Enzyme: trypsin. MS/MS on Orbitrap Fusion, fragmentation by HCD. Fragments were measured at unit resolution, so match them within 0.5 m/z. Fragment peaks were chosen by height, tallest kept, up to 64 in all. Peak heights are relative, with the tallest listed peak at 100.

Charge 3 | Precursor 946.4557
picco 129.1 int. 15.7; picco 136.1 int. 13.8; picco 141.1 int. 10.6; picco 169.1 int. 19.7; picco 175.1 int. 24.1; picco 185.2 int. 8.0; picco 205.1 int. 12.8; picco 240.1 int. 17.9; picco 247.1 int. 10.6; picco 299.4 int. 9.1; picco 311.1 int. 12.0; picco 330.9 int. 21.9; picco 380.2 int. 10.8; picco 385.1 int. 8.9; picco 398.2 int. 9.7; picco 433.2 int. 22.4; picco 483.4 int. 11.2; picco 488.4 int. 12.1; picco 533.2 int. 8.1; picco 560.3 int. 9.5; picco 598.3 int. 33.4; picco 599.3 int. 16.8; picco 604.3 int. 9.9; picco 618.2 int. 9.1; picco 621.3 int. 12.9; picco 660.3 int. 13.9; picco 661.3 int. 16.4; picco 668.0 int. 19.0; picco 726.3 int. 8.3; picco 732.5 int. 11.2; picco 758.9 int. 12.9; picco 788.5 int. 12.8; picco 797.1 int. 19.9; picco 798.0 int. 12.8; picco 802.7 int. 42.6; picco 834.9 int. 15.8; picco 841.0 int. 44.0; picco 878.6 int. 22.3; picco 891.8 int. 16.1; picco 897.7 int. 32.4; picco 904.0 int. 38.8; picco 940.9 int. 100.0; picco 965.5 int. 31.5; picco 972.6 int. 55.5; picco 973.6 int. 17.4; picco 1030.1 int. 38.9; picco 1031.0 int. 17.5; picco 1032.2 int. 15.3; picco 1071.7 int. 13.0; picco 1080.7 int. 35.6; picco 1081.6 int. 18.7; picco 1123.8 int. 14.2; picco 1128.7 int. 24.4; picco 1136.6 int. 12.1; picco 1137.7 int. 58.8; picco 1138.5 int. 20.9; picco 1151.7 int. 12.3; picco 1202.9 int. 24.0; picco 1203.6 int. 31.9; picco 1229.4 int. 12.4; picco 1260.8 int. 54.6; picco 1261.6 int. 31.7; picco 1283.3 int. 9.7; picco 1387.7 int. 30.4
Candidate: FGIDMNTDHTLEEVGKQFDVTRER, near certain
Chemical formula: C121H189N35O42S | Share of listed intensity explained: 51% | Backbone bonds with an ion: 14 of 23 | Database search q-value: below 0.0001 | Measured neutral mass: 2836.345 Da
Fragment matches:
picco 129.1 int. 15.7 = n/a; picco 136.1 int. 13.8 = n/a; picco 141.1 int. 10.6 = n/a; picco 169.1 int. 19.7 = n/a; picco 175.1 int. 24.1 = y1; picco 185.2 int. 8.0 = n/a; picco 205.1 int. 12.8 = b2; picco 240.1 int. 17.9 = n/a; picco 247.1 int. 10.6 = n/a; picco 299.4 int. 9.1 = n/a; picco 311.1 int. 12.0 = n/a; picco 330.9 int. 21.9 = y5^2; picco 380.2 int. 10.8 = n/a; picco 385.1 int. 8.9 = n/a; picco 398.2 int. 9.7 = n/a; picco 433.2 int. 22.4 = b4; picco 483.4 int. 11.2 = n/a; picco 488.4 int. 12.1 = n/a; picco 533.2 int. 8.1 = n/a; picco 560.3 int. 9.5 = n/a; picco 598.3 int. 33.4 = n/a; picco 599.3 int. 16.8 = n/a; picco 604.3 int. 9.9 = n/a; picco 618.2 int. 9.1 = n/a; picco 621.3 int. 12.9 = n/a; picco 660.3 int. 13.9 = y5 or b6-18; picco 661.3 int. 16.4 = b6-17; picco 668.0 int. 19.0 = y11^2; picco 726.3 int. 8.3 = n/a; picco 732.5 int. 11.2 = y12^2; picco 758.9 int. 12.9 = y19^3; picco 788.5 int. 12.8 = n/a; picco 797.1 int. 19.9 = y13^2; picco 798.0 int. 12.8 = n/a; picco 802.7 int. 42.6 = n/a; picco 834.9 int. 15.8 = n/a; picco 841.0 int. 44.0 = y21^3; picco 878.6 int. 22.3 = y22^3; picco 891.8 int. 16.1 = n/a; picco 897.7 int. 32.4 = y23^3; picco 904.0 int. 38.8 = y15^2; picco 940.9 int. 100.0 = parent-18^3; picco 965.5 int. 31.5 = n/a; picco 972.6 int. 55.5 = y16^2; picco 973.6 int. 17.4 = n/a; picco 1030.1 int. 38.9 = y17^2; picco 1031.0 int. 17.5 = n/a; picco 1032.2 int. 15.3 = n/a; picco 1071.7 int. 13.0 = y18-18^2; picco 1080.7 int. 35.6 = y18^2; picco 1081.6 int. 18.7 = n/a; picco 1123.8 int. 14.2 = n/a; picco 1128.7 int. 24.4 = y19-18^2; picco 1136.6 int. 12.1 = n/a; picco 1137.7 int. 58.8 = y19^2; picco 1138.5 int. 20.9 = n/a; picco 1151.7 int. 12.3 = n/a; picco 1202.9 int. 24.0 = n/a; picco 1203.6 int. 31.9 = n/a; picco 1229.4 int. 12.4 = n/a; picco 1260.8 int. 54.6 = y21^2; picco 1261.6 int. 31.7 = n/a; picco 1283.3 int. 9.7 = n/a; picco 1387.7 int. 30.4 = n/a